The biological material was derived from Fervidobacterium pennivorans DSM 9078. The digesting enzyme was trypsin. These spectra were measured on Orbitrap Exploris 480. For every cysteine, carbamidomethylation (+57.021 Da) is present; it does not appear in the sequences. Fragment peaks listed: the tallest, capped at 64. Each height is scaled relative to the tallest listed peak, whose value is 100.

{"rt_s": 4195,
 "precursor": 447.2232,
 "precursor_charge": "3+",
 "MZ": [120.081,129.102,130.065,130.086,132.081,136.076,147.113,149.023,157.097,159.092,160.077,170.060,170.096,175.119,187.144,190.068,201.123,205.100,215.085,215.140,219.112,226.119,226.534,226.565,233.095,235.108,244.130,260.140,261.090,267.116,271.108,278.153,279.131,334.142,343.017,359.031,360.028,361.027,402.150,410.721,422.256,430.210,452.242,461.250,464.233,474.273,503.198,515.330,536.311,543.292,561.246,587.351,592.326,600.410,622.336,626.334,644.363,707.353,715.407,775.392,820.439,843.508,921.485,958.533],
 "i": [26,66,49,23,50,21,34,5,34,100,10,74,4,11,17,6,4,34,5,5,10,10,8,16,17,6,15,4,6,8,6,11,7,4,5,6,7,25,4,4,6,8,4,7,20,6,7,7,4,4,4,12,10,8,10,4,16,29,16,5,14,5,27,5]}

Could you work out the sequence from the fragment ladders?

At charge 3+, a precursor m/z of 447.2232 gives a neutral mass of 1338.648 Da.

With water plus a proton (19.018) as the starting point, the y ladder from the C-terminus reads:
y1 147.113: +128.095 = K
y2 278.153: +131.040 = M
y3 464.233: +186.080 = W
y4 592.326: +128.093 = K
y5 707.353: +115.027 = D
y6 820.439: +113.086 = L/I
y7 921.485: +101.046 = T
The whole peptide (MH+) lies 418.17 above the last y ion, matching a gap that this step does not resolve

That gives [418.17 Da]TLDKWMK; these steps do not settle the rest. L is written for L/I.

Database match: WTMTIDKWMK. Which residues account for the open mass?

WTM accounts for the 418.17 gap (calc. 418.167).
Its calculated mass is 1338.646 Da, and the precursor gives 1338.648.

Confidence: high
Matched peaks:
| m/z | ion |
|---|---|
| 129.10 | y1-H2O |
| 130.09 | y1-NH3 |
| 147.11 | y1 |
| 159.09 | Imm-W |
| 260.14 | a2 |
| 278.15 | y2 |
| 334.14 | TMT internal |
| 410.72 | y6++ |
| 430.21 | DKW internal |
| 452.24 | y7-H2O++ |
| 461.25 | y7++ |
| 464.23 | y3 |
| 543.29 | IDKW internal |
| 561.25 | DKWM internal |
| 592.33 | y4 |
| 707.35 | y5 |
| 820.44 | y6 |
| 921.49 | y7 |